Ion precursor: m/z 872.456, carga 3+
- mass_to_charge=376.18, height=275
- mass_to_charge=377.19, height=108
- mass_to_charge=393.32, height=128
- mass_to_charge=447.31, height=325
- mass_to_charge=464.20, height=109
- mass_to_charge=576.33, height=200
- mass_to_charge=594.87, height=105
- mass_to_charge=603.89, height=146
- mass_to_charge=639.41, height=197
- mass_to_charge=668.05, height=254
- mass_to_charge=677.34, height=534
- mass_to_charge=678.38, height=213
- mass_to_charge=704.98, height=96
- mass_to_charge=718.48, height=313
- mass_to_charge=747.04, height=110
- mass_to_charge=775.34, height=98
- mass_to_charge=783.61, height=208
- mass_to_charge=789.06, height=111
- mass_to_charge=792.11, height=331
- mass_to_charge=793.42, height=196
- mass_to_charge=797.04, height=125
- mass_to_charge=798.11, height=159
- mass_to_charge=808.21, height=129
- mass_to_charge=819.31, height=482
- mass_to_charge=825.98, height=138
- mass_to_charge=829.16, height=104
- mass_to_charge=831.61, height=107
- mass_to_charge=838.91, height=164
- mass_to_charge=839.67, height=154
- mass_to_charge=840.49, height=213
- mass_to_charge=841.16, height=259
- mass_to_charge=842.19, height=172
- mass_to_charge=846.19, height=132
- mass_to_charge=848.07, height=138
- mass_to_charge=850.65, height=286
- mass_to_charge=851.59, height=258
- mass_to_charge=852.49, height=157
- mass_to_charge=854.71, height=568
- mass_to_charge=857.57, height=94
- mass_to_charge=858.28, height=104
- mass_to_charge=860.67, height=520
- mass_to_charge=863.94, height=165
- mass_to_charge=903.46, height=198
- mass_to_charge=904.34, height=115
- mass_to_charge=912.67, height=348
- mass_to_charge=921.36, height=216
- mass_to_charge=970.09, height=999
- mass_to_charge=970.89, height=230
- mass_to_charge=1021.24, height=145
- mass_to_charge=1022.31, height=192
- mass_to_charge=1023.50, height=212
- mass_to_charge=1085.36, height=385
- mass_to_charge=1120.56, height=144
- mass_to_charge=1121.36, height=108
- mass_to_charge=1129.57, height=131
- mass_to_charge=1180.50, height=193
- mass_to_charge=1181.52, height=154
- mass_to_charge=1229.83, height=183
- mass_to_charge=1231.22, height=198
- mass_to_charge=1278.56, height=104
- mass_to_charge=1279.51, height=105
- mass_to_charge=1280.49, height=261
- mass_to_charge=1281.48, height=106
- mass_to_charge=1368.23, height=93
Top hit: [TMT6plex]-ERFGIVTSSAGTGTTEDTEAK[TMT6plex]
Chance of being right: 0.99
Modifications: a TMT 6/10/11-plex tag on the N-terminus and a TMT 6/10/11-plex tag on K21
Chemical formula: C105[13C]8H185N27[15N]2O41
Calculated mass: 2614.3492 Da
Bond coverage: 13 of 20
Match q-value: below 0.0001
Source protein: SAP domain-containing ribonucleoprotein (Sarnp, Q9D1J3)
Location: 179-199
Taxon: Mus musculus
Precursor neutral mass: 2614.346 Da
Residues whose order the peaks leave open: E1-T7
Fragment matches:
- mass_to_charge=376.18, height=275, id=y1
- mass_to_charge=377.19, height=108, id=?
- mass_to_charge=393.32, height=128, id=?
- mass_to_charge=447.31, height=325, id=y2
- mass_to_charge=464.20, height=109, id=?
- mass_to_charge=576.33, height=200, id=y3
- mass_to_charge=594.87, height=105, id=?
- mass_to_charge=603.89, height=146, id=b9++
- mass_to_charge=639.41, height=197, id=b10++
- mass_to_charge=668.05, height=254, id=b11++
- mass_to_charge=677.34, height=534, id=y4
- mass_to_charge=678.38, height=213, id=y4 isotope
- mass_to_charge=704.98, height=96, id=?
- mass_to_charge=718.48, height=313, id=b12++
- mass_to_charge=747.04, height=110, id=b13++
- mass_to_charge=775.34, height=98, id=y5-NH3
- mass_to_charge=783.61, height=208, id=?
- mass_to_charge=789.06, height=111, id=?
- mass_to_charge=792.11, height=331, id=y14++
- mass_to_charge=793.42, height=196, id=?
- mass_to_charge=797.04, height=125, id=?
- mass_to_charge=798.11, height=159, id=?
- mass_to_charge=808.21, height=129, id=?
- mass_to_charge=819.31, height=482, id=?
- mass_to_charge=825.98, height=138, id=?
- mass_to_charge=829.16, height=104, id=?
- mass_to_charge=831.61, height=107, id=?
- mass_to_charge=838.91, height=164, id=b15-H2O++
- mass_to_charge=839.67, height=154, id=?
- mass_to_charge=840.49, height=213, id=?
- mass_to_charge=841.16, height=259, id=?
- mass_to_charge=842.19, height=172, id=?
- mass_to_charge=846.19, height=132, id=?
- mass_to_charge=848.07, height=138, id=b15++
- mass_to_charge=850.65, height=286, id=?
- mass_to_charge=851.59, height=258, id=?
- mass_to_charge=852.49, height=157, id=?
- mass_to_charge=854.71, height=568, id=?
- mass_to_charge=857.57, height=94, id=?
- mass_to_charge=858.28, height=104, id=?
- mass_to_charge=860.67, height=520, id=?
- mass_to_charge=863.94, height=165, id=?
- mass_to_charge=903.46, height=198, id=?
- mass_to_charge=904.34, height=115, id=?
- mass_to_charge=912.67, height=348, id=b16++
- mass_to_charge=921.36, height=216, id=y6
- mass_to_charge=970.09, height=999, id=b17++
- mass_to_charge=970.89, height=230, id=?
- mass_to_charge=1021.24, height=145, id=?
- mass_to_charge=1022.31, height=192, id=y7
- mass_to_charge=1023.50, height=212, id=?
- mass_to_charge=1085.36, height=385, id=b19++
- mass_to_charge=1120.56, height=144, id=?
- mass_to_charge=1121.36, height=108, id=?
- mass_to_charge=1129.57, height=131, id=?
- mass_to_charge=1180.50, height=193, id=y9
- mass_to_charge=1181.52, height=154, id=y9 isotope
- mass_to_charge=1229.83, height=183, id=?
- mass_to_charge=1231.22, height=198, id=?
- mass_to_charge=1278.56, height=104, id=?
- mass_to_charge=1279.51, height=105, id=?
- mass_to_charge=1280.49, height=261, id=?
- mass_to_charge=1281.48, height=106, id=?
- mass_to_charge=1368.23, height=93, id=?

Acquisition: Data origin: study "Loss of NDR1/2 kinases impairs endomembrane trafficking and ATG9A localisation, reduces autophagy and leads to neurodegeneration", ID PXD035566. Sample origin: Mus musculus. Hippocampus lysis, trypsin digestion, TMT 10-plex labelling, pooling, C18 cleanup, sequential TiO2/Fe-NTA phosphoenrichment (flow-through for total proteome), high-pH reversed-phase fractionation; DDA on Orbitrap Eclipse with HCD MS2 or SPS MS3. Conditions of this sample: strain: C57BL/6J background; material: hippocampus; time: postnatal day 20; extract: total proteome (phospho-enrichment flow-through), high-pH reversed-phase fraction; tmt mix: 5 control and 5 Ndr1/2 double knockout hippocampi; fraction: high-pH fraction 4. Protease: trypsin. Acquisition details: instrument Orbitrap Eclipse, fragmentation CID. Fragment m/z values are accurate only to about 0.5.